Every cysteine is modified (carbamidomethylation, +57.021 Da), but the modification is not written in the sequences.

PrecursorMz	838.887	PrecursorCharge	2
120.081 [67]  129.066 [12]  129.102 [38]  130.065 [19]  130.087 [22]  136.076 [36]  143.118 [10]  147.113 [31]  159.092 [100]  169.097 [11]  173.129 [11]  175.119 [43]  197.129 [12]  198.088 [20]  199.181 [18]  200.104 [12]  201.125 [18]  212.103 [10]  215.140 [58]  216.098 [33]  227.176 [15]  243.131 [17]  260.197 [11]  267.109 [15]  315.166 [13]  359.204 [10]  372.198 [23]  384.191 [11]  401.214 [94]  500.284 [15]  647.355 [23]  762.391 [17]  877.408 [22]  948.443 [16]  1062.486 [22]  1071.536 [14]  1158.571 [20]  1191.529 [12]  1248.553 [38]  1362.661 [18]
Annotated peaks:
y(1): 175.119
y(3): 401.214
y(4): 500.284
y(5): 647.355
y(7): 877.408
y(8): 948.443
y(9): 1062.486
y(10): 1191.529
y(11): 1248.553
b(2): 243.131
y(3)-NH3: 384.191
a(2): 215.140
int(VP): 197.129
Imm-F: 120.081
Imm-W: 159.092
Best candidate: EIWGENADDFVPER
Posterior probability: 99%
Theoretical neutral mass: 1675.7478 Da
Intensity explained: 55%
Backbone bonds with an ion: 10 of 13
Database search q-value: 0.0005
From protein: Putative cytochrome P450 cyp-13B1 (cyp-13B1, O17624)
Stretches of unproven order: E1-I2, P12-E13

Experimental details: The study's record names Caenorhabditis elegans and Homo sapiens. Enzyme used for proteolysis: trypsin. MS instrument: Q Exactive HF | fragmentation: HCD.